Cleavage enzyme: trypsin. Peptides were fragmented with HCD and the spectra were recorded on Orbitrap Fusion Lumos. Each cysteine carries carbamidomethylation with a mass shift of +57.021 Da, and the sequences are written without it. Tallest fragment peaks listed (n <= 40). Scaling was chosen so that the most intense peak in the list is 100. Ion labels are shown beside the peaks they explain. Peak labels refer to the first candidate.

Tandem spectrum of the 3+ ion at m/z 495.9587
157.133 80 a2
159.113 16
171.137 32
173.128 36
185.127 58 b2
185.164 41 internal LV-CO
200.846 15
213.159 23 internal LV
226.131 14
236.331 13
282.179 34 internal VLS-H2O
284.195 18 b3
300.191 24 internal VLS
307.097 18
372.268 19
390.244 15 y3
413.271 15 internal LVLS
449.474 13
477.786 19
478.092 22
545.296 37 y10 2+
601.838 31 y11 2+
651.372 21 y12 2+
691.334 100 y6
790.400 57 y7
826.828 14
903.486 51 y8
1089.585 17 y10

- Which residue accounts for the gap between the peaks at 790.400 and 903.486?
  The two peaks differ by 113.086; this matches leucine or isoleucine (L/I), residue mass 113.084.

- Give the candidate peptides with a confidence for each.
  ALVLSVLVGEDSKR (high)

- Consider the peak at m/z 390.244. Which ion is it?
  For m/z 390.244, the assignment is y3: the last 3 residues (SKR), charge 1+.

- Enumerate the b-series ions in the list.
  b2 and b3.

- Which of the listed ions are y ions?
  y3, y6, y7, y8, y10, y11 and y12.

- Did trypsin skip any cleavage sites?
  The enzyme failed to cut after K13, giving a count of 1.